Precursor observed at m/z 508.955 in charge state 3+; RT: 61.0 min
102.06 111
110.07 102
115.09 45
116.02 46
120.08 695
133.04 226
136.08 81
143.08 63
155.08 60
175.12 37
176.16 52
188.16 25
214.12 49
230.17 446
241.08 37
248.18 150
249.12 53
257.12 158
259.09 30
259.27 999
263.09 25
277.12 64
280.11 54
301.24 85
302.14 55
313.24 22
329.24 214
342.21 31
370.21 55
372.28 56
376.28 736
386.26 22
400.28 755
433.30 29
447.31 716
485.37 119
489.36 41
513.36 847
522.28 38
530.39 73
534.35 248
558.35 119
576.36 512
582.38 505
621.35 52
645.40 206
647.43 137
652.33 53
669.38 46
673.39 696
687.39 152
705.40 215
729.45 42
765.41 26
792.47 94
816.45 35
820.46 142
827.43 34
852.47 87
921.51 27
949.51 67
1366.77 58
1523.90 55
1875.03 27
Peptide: [TMT6plex]-VAIC[Carbamidomethyl]FEEAK[TMT6plex]
Confidence: 99%
Monoisotopic mass: 1523.8423 Da | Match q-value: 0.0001 | Protein: UDP-N-acetylglucosamine--N-acetylmuramyl-(pentapeptide) pyrophosphoryl-undecaprenol N-acetylglucosamine transferase (murG, P37585) | Position in protein: 141-149 | Species: Bacillus subtilis | Stretches of unproven order: none
Fragment assignments:
513.36: b3+
400.28: b2+
376.28: y1+
447.31: y2+
673.39: b4+
120.08: imm. F
576.36: y3+
230.17: cleaved tag
133.04: imm. C(cam)
705.40: y4+
329.24: b1+
645.40: a4+
687.39: y4-H2O+
820.46: b5+
485.37: a3+
558.35: y3-H2O+
102.06: imm. E
792.47: a5+
852.47: y5+
301.24: a1+
949.51: b6+
277.12: int. FE
372.28: a2+
249.12: int. FE-CO
241.08: int. EE-H2O
259.09: int. EE
921.51: a6+

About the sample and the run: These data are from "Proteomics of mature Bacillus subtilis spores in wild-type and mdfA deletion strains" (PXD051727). Organism of origin: Bacillus subtilis PY79. The sample: strain: PY79; material: mature spores; extract: high pH reversed-phase peptide fraction; fraction: 4. Proteins were cut into peptides with trypsin. Instrument of acquisition: Orbitrap Fusion.